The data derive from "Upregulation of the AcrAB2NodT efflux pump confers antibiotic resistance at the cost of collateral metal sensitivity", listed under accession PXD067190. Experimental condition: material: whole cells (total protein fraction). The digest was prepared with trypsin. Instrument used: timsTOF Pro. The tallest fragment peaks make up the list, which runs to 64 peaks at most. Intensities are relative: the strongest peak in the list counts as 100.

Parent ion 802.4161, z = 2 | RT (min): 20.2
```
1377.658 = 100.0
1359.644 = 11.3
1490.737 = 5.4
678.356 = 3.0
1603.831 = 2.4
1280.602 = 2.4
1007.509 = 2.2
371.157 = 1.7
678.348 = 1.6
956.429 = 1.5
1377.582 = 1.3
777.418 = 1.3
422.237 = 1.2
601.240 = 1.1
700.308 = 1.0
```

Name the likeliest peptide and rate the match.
{"ILPGTDTEVANAFQK": "almost certain"}

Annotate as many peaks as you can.
422.237 = y3, 678.356 = y6, 777.418 = y7, 1007.509 = y9, 1280.602 = y12, 1377.658 = y13, 1490.737 = y14, 1359.644 = y13-H2O, 1603.831 = parent, 601.240 = internal PGTDTE

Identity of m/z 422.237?
The peak at m/z 422.237 is the ion y3, which here means the last 3 residues (FQK), charge 1+.